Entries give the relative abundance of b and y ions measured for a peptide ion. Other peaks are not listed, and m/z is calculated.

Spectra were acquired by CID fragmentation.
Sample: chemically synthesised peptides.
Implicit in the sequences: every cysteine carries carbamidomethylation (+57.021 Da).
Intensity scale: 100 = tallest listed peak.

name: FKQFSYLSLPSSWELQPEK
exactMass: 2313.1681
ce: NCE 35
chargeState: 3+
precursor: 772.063
ms2:
  251.137: 1  # y4²⁺
  276.152: 2  # b4²⁺
  276.155: 2  # y2
  276.171: 2  # b2
  372.200: 1  # y6²⁺
  373.208: 35  # y3
  401.200: 1  # b6²⁺
  404.229: 1  # b3
  457.742: 2  # b7²⁺
  465.240: 2  # y7²⁺
  501.258: 18  # b8²⁺
  501.267: 18  # y4
  508.756: 2  # y8²⁺
  551.298: 2  # b4
  552.272: 1  # y9²⁺
  557.800: 10  # b9²⁺
  600.798: 100  # y10²⁺
  606.327: 3  # b10²⁺
  614.351: 11  # y5
  638.330: 2  # b5
  649.843: 2  # b11²⁺
  657.340: 9  # y11²⁺
  693.359: 5  # b12²⁺
  700.856: 6  # y12²⁺
  743.393: 14  # y6
  757.398: 7  # y13²⁺
  786.398: 4  # b13²⁺
  801.393: 4  # b6
  838.930: 1  # y14²⁺
  850.920: 9  # b14²⁺
  882.446: 3  # y15²⁺
  907.462: 19  # b15²⁺
  914.477: 9  # b7
  929.473: 13  # y7
  955.980: 1  # y16²⁺
  971.491: 49  # b16²⁺
  1001.509: 10  # b8
  1016.505: 6  # y8
  1020.010: 1  # y17²⁺
  1020.017: 1  # b17²⁺
  1084.057: 1  # y18²⁺
  1084.539: 9  # b18²⁺
  1103.537: 7  # y9
  1114.593: 41  # b9
  1200.589: 50  # y10
  1211.646: 1  # b10
  1298.678: 1  # b11
  1313.674: 1  # y11
  1385.710: 1  # b12
  1400.706: 1  # y12
  1513.790: 1  # y13
  1571.789: 1  # b13
  1700.832: 1  # b14
  1813.916: 1  # b15

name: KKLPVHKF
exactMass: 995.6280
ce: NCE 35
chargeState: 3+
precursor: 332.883
ms2:
  129.102: 32  # b2²⁺
  166.086: 15  # y1
  216.124: 22  # y3²⁺
  234.171: 4  # b4²⁺
  257.197: 3  # b2
  283.705: 25  # b5²⁺
  294.181: 17  # y2
  314.184: 27  # y5²⁺
  352.234: 13  # b6²⁺
  370.726: 41  # y6²⁺
  416.282: 100  # b7²⁺
  431.240: 66  # y3
  434.774: 92  # y7²⁺
  467.334: 3  # b4
  530.309: 6  # y4
  566.402: 2  # b5
  627.361: 14  # y5
  703.461: 1  # b6
  740.445: 1  # y6

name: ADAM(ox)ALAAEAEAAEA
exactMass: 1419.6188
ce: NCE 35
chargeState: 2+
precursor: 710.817
ms2:
  219.098: 6  # y2
  258.108: 5  # b3
  290.135: 2  # y3
  361.172: 9  # y4
  405.144: 13  # b4
  476.181: 14  # b5
  490.214: 17  # y5
  561.251: 57  # y6
  589.265: 94  # b6
  660.302: 92  # b7
  690.294: 72  # y7
  731.339: 65  # b8
  761.331: 80  # y8
  832.368: 79  # y9
  860.382: 100  # b9
  931.419: 25  # b10
  945.452: 13  # y10
  1016.490: 13  # y11
  1060.462: 35  # b11
  1131.499: 20  # b12
  1163.525: 2  # y12
  1202.536: 54  # b13
  1234.562: 7  # y13
  1331.578: 1  # b14

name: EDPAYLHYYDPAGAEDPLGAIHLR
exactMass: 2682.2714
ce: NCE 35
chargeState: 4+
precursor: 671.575
ms2:
  213.135: 1  # y3²⁺
  245.077: 2  # b2
  260.501: 1  # y7³⁺
  288.203: 1  # y2
  292.852: 1  # y8³⁺
  305.195: 1  # y5²⁺
  331.194: 1  # y9³⁺
  333.706: 1  # y6²⁺
  342.130: 1  # b3
  374.208: 1  # y10³⁺
  390.248: 1  # y7²⁺
  413.167: 1  # b4
  413.690: 1  # b7²⁺
  416.895: 1  # y12³⁺
  425.262: 3  # y3
  438.774: 14  # y8²⁺
  472.925: 100  # y14³⁺
  495.222: 1  # b8²⁺
  496.288: 5  # y9²⁺
  511.267: 14  # y15³⁺
  538.346: 3  # y4
  560.809: 7  # y10²⁺
  565.621: 3  # y16³⁺
  576.230: 2  # b5
  576.753: 2  # b9²⁺
  596.328: 16  # y11²⁺
  609.383: 3  # y5
  619.976: 2  # y17³⁺
  624.838: 77  # y12²⁺
  660.357: 10  # y13²⁺
  665.662: 1  # y18³⁺
  666.405: 4  # y6
  682.793: 2  # b11²⁺
  703.357: 29  # y19³⁺
  708.883: 56  # y14²⁺
  718.312: 5  # b12²⁺
  766.397: 11  # y15²⁺
  779.489: 2  # y7
  781.390: 5  # y21³⁺
  782.341: 4  # b14²⁺
  799.366: 1  # b22³⁺
  813.741: 40  # y22³⁺
  826.373: 1  # b7
  837.061: 1  # b23³⁺
  846.862: 1  # b15²⁺
  847.928: 2  # y16²⁺
  876.541: 5  # y8
  904.376: 3  # b16²⁺
  929.460: 2  # y17²⁺
  989.436: 1  # b8
  991.568: 1  # y9
  997.990: 1  # y18²⁺
  1037.955: 1  # b19²⁺
  1054.532: 1  # y19²⁺
  1073.474: 1  # b20²⁺
  1120.611: 1  # y10
  1152.500: 1  # b9
  1191.648: 1  # y11
  1198.545: 1  # b22²⁺
  1267.527: 2  # b10
  1364.579: 1  # b11
  1563.675: 1  # b14

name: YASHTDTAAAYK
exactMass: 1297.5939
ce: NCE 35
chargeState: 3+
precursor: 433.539
ms2:
  147.113: 6  # y1
  191.110: 2  # y3²⁺
  226.629: 6  # y4²⁺
  230.103: 2  # b4²⁺
  235.108: 23  # b2
  262.147: 5  # y5²⁺
  280.627: 1  # b5²⁺
  310.176: 6  # y2
  312.671: 3  # y6²⁺
  322.140: 1  # b3
  338.140: 13  # b6²⁺
  370.185: 1  # y7²⁺
  381.213: 19  # y3
  388.664: 10  # b7²⁺
  420.709: 6  # y8²⁺
  424.183: 18  # b8²⁺
  452.250: 45  # y4
  459.199: 6  # b4
  489.238: 6  # y9²⁺
  495.220: 2  # b10²⁺
  523.287: 41  # y5
  532.754: 100  # y10²⁺
  560.246: 4  # b5
  568.273: 74  # y11²⁺
  576.751: 3  # b11²⁺
  624.335: 12  # y6
  675.273: 3  # b6
  739.362: 4  # y7
  776.321: 3  # b7
  840.410: 4  # y8
  847.358: 2  # b8
  918.395: 1  # b9
  989.432: 1  # b10

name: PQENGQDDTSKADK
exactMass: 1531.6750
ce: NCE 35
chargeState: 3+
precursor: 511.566
ms2:
  147.113: 5  # y1
  226.119: 37  # b2
  262.140: 8  # y2
  325.179: 25  # y6²⁺
  333.177: 21  # y3
  355.161: 19  # b3
  382.693: 14  # y7²⁺
  440.206: 43  # y8²⁺
  461.272: 5  # y4
  469.204: 3  # b4
  504.236: 75  # y9²⁺
  526.226: 17  # b5
  532.746: 3  # y10²⁺
  548.304: 34  # y5
  589.768: 60  # y11²⁺
  649.352: 8  # y6
  654.284: 100  # b6
  654.289: 100  # y12²⁺
  693.792: 59  # b13²⁺
  718.318: 20  # y13²⁺
  764.378: 5  # y7
  769.311: 8  # b7
  879.405: 26  # y8
  884.338: 20  # b8
  1064.485: 7  # y10

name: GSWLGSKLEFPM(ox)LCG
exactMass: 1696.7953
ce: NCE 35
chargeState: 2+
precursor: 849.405
ms2:
  236.070: 1  # y2
  331.140: 1  # b3
  349.154: 3  # y3
  415.232: 1  # b8²⁺
  444.224: 3  # b4
  496.189: 2  # y4
  501.246: 1  # b5
  553.287: 1  # b10²⁺
  555.770: 1  # y9²⁺
  588.278: 3  # b6
  593.242: 93  # y5
  599.286: 1  # y10²⁺
  601.814: 1  # b11²⁺
  627.797: 1  # y11²⁺
  675.332: 3  # b12²⁺
  684.339: 2  # y12²⁺
  716.373: 3  # b7
  731.874: 11  # b13²⁺
  740.311: 56  # y6
  777.378: 4  # y13²⁺
  811.889: 30  # b14²⁺
  820.894: 7  # y14²⁺
  829.457: 8  # b8
  869.353: 3  # y7
  958.499: 47  # b9
  982.437: 6  # y8
  1105.568: 100  # b10
  1110.532: 4  # y9
  1197.564: 3  # y10
  1202.620: 1  # b11
  1254.586: 12  # y11
  1349.656: 6  # b12
  1367.670: 2  # y12
  1462.740: 10  # b13
  1553.749: 1  # y13

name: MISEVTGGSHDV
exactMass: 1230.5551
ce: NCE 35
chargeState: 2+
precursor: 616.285
ms2:
  233.113: 2  # y2
  245.132: 15  # b2
  286.127: 1  # y6²⁺
  332.164: 4  # b3
  370.172: 4  # y3
  386.185: 1  # y8²⁺
  450.707: 1  # y9²⁺
  457.204: 5  # y4
  461.206: 8  # b4
  494.223: 4  # y10²⁺
  500.232: 2  # b10²⁺
  514.226: 12  # y5
  550.765: 3  # y11²⁺
  557.745: 16  # b11²⁺
  560.275: 21  # b5
  571.247: 40  # y6
  661.323: 13  # b6
  672.295: 62  # y7
  718.344: 5  # b7
  771.363: 23  # y8
  775.365: 3  # b8
  862.398: 3  # b9
  900.406: 11  # y9
  987.438: 100  # y10
  999.456: 6  # b10
  1100.522: 4  # y11
  1114.483: 2  # b11

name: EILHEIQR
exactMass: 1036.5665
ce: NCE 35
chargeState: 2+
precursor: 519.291
ms2:
  175.119: 12  # y1
  243.134: 22  # b2
  247.142: 1  # b4²⁺
  273.156: 1  # y4²⁺
  303.178: 11  # y2
  311.663: 2  # b5²⁺
  341.685: 77  # y5²⁺
  356.218: 8  # b3
  368.205: 1  # b6²⁺
  398.227: 100  # y6²⁺
  416.262: 38  # y3
  454.769: 18  # y7²⁺
  493.277: 26  # b4
  545.304: 76  # y4
  622.320: 16  # b5
  682.363: 89  # y5
  735.404: 5  # b6
  795.447: 72  # y6
  863.462: 11  # b7
  908.531: 22  # y7

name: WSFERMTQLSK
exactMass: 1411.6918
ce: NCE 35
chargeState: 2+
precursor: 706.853
ms2:
  234.145: 14  # y2
  274.119: 13  # b2
  347.229: 31  # y3
  354.191: 2  # y6²⁺
  419.189: 9  # b6²⁺
  421.187: 6  # b3
  432.242: 12  # y7²⁺
  475.287: 17  # y4
  533.742: 21  # b8²⁺
  550.230: 15  # b4
  570.298: 28  # y9²⁺
  576.335: 68  # y5
  590.284: 33  # b9²⁺
  613.814: 82  # y10²⁺
  633.800: 32  # b10²⁺
  837.371: 17  # b6
  863.477: 38  # y7
  938.419: 30  # b7
  992.519: 6  # y8
  1066.477: 72  # b8
  1139.588: 24  # y9
  1179.562: 100  # b9
  1226.620: 13  # y10
  1266.594: 63  # b10

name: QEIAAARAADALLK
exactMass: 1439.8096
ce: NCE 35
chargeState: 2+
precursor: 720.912
ms2:
  258.108: 2  # b2
  260.197: 10  # y2
  351.213: 1  # y7²⁺
  370.706: 1  # b7²⁺
  371.193: 4  # b3
  373.281: 5  # y3
  406.225: 1  # b8²⁺
  429.264: 2  # y8²⁺
  442.230: 4  # b4
  444.318: 80  # y4
  499.257: 8  # b10²⁺
  500.301: 5  # y10²⁺
  513.267: 2  # b5
  534.775: 22  # b11²⁺
  535.819: 4  # y11²⁺
  559.345: 7  # y5
  584.304: 5  # b6
  591.317: 10  # b12²⁺
  592.362: 39  # y12²⁺
  630.382: 8  # y6
  647.859: 16  # b13²⁺
  656.883: 9  # y13²⁺
  701.419: 16  # y7
  740.405: 7  # b7
  811.442: 8  # b8
  857.520: 4  # y8
  882.479: 8  # b9
  928.557: 7  # y9
  997.506: 100  # b10
  999.595: 14  # y10
  1068.543: 11  # b11
  1070.632: 9  # y11
  1181.627: 25  # b12
  1183.716: 9  # y12
  1294.711: 21  # b13
  1312.758: 4  # y13

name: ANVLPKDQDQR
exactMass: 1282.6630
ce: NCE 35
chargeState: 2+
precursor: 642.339
ms2:
  186.087: 6  # b2
  285.156: 28  # b3
  303.178: 44  # y2
  312.197: 1  # b6²⁺
  395.196: 2  # y6²⁺
  398.240: 5  # b4
  418.204: 1  # y3
  443.723: 15  # y7²⁺
  491.254: 1  # b9²⁺
  495.293: 1  # b5
  500.265: 14  # y8²⁺
  546.263: 13  # y4
  549.799: 6  # y9²⁺
  555.283: 1  # b10²⁺
  606.820: 2  # y10²⁺
  623.388: 1  # b6
  661.290: 8  # y5
  738.414: 9  # b7
  789.385: 3  # y6
  866.473: 1  # b8
  886.438: 100  # y7
  981.500: 49  # b9
  999.522: 7  # y8
  1098.590: 1  # y9
  1109.559: 1  # b10
  1212.633: 1  # y10

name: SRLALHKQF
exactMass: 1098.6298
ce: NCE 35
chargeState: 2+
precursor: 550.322
ms2:
  166.086: 3  # y1
  244.140: 1  # b2
  271.176: 1  # b5²⁺
  280.153: 1  # y4²⁺
  294.145: 9  # y2
  336.695: 1  # y5²⁺
  339.706: 3  # b6²⁺
  357.224: 1  # b3
  372.214: 1  # y6²⁺
  403.753: 38  # b7²⁺
  422.240: 9  # y3
  428.262: 19  # b4
  428.756: 3  # y7²⁺
  467.783: 100  # b8²⁺
  541.346: 87  # b5
  559.299: 3  # y4
  672.383: 1  # y5
  678.405: 19  # b6
  743.420: 1  # y6
  806.500: 42  # b7
  856.504: 3  # y7
  934.558: 3  # b8

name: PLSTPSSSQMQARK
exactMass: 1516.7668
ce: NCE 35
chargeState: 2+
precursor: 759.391
ms2:
  298.176: 5  # b3
  303.214: 2  # y2
  374.251: 4  # y3
  399.224: 8  # b4
  468.240: 1  # y8²⁺
  496.277: 3  # b5
  502.310: 5  # y4
  511.756: 1  # y9²⁺
  560.282: 27  # y10²⁺
  583.309: 1  # b6
  610.806: 16  # y11²⁺
  633.350: 10  # y5
  654.322: 51  # y12²⁺
  670.341: 2  # b7
  686.338: 12  # b13²⁺
  710.864: 15  # y13²⁺
  761.409: 1  # y6
  848.441: 7  # y7
  885.431: 1  # b9
  935.473: 7  # y8
  1016.472: 1  # b10
  1022.505: 7  # y9
  1119.557: 100  # y10
  1144.530: 3  # b11
  1215.567: 1  # b12
  1220.605: 8  # y11
  1307.637: 14  # y12
  1371.669: 1  # b13
  1420.721: 1  # y13